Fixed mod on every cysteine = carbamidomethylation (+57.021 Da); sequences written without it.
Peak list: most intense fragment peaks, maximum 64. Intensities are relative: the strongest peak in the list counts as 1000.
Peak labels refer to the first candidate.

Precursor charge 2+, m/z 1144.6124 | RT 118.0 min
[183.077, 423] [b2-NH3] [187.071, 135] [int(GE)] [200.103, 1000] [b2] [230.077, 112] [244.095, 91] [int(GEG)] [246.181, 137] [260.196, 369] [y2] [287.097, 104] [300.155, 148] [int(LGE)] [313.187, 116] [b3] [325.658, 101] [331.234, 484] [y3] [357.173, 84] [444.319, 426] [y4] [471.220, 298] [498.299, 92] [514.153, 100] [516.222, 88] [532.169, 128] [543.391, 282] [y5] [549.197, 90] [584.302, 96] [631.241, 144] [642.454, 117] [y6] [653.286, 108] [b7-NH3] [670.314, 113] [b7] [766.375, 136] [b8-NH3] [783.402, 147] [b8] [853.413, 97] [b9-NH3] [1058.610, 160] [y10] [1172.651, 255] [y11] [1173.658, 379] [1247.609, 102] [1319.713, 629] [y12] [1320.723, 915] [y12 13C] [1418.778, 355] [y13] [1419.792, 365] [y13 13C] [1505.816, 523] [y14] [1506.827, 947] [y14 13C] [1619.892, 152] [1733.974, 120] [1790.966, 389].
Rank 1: AQLGEGNLSVFNSVDDVVLALK (prob. 99%)
Molecular formula: C101H166N26O34
Share of listed intensity explained: 75%
Bonds covered: 13 of 21
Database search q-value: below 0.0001
Order taken from the database: A1-Q2, G4-N7, S13-D16, L21-K22

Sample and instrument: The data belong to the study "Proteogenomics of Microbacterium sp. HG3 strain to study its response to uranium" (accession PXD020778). Sample species: Microbacterium sp. Experimental condition: strain: HG3. Cleavage enzyme: trypsin. Mass spectrometer: Q Exactive HF.